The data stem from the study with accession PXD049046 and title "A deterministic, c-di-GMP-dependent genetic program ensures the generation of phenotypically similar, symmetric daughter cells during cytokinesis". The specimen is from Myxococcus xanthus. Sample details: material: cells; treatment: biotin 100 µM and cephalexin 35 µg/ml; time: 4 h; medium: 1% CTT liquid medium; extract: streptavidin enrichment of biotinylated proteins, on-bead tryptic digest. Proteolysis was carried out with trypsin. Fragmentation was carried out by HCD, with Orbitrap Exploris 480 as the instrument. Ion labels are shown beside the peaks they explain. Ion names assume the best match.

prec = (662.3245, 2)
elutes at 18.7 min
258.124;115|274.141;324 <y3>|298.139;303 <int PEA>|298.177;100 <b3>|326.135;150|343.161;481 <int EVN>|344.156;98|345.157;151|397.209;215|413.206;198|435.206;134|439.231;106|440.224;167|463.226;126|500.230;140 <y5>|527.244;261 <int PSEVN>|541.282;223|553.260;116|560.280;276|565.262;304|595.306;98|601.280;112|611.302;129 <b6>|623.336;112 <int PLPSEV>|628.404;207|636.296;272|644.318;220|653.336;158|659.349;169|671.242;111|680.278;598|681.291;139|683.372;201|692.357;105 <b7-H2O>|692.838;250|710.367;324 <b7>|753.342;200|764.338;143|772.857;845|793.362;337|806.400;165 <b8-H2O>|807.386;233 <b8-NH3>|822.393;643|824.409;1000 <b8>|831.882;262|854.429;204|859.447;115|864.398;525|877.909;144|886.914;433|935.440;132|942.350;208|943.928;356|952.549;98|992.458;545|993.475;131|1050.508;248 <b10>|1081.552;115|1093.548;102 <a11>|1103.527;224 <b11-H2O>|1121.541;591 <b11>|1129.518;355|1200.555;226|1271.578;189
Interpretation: SPLPSEVNPEAPS
Probability correct: 99%
Modifications: none | Mass error: -0.7 ppm | Cleavage: one end was not made by the enzyme | Order taken from the database: S1-L3, P4-E6, P9-E10, P12-S13